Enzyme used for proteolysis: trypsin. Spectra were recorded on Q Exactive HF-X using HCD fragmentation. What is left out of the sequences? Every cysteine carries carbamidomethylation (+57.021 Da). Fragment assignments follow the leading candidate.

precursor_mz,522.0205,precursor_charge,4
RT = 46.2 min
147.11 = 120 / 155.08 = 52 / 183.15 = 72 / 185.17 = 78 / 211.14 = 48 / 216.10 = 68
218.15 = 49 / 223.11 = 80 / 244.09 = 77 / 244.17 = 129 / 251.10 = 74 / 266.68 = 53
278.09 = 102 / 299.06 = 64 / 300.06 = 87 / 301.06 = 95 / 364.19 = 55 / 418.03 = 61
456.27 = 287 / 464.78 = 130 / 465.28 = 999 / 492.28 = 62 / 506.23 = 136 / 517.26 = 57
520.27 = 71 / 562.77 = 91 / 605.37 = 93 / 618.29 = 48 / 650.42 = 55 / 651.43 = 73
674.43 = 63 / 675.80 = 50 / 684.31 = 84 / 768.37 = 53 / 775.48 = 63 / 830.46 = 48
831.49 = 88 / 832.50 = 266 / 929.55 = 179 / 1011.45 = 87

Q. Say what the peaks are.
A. 147.11 y1; 244.17 y2; 517.26 y5; 768.37 y7; 1011.45 y9; 506.23 y9(2+); 562.77 y10(2+); 684.31 y12(2+); 492.28 b4; 605.37 b5; 832.50 b7; 618.29 y11-H2O(2+); 675.80 y12-NH3(2+); 364.19 internal SYI

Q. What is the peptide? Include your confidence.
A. IKSYILNELDQNHEGSPK (prob. 0.99)

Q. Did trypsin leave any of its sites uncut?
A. The enzyme failed to cut after K2, giving a count of 1.

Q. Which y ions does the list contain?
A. y1, y2, y5, y7, y9, y10 and y12.

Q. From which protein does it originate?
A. ATP-dependent Clp protease ATP-binding subunit clpA homolog (clpC, D1J7B8), residues 134 to 151.

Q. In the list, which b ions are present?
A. b4, b5 and b7.